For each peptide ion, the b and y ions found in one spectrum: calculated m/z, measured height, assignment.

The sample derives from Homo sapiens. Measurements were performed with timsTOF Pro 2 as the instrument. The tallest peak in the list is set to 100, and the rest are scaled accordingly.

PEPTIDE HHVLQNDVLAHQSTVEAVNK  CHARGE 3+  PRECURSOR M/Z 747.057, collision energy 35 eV
275.1251 36 b2
374.1935 57 b3
422.7067 100 b7^2
431.2613 54 y4
472.2408 75 b8^2
487.2776 24 b4
528.7829 47 b9^2
556.7884 17 y10^2
560.3038 52 y5
564.3015 61 b10^2
592.3069 88 y11^2
632.8309 41 b11^2
648.8489 88 y12^2
696.8602 76 b12^2
740.3762 48 b13^2
760.4199 56 y7
790.9000 38 b14^2
840.4343 54 b15^2
844.4060 32 b7
847.4520 43 y8
876.9474 47 y16^2
940.4741 5 b17^2
975.5106 42 y9
983.0236 43 y18^2
990.0083 39 b18^2
1047.0298 52 b19^2
1051.5531 30 y19^2
1056.5585 23 b9
1112.5695 25 y10
1127.5956 28 b10
1183.6066 32 y11
1264.6545 23 b11
1296.6907 48 y12

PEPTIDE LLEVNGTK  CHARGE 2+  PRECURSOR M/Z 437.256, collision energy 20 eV
227.1754 10 b2
356.2180 13 b3
419.2249 9 y4
455.2864 16 b4
518.2933 17 y5
647.3359 100 y6
727.3985 8 b7
760.4199 26 y7

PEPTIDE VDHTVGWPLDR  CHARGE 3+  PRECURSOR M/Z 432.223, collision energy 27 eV
290.1459 28 y2
352.1616 52 b3
398.1928 27 b7^2
403.2299 27 y3
453.2092 32 b4
500.2827 100 y4
552.2776 22 b5
609.2991 16 b6
686.3621 18 y5
743.3835 15 y6
795.3784 23 b7
842.4519 17 y7
943.4996 22 y8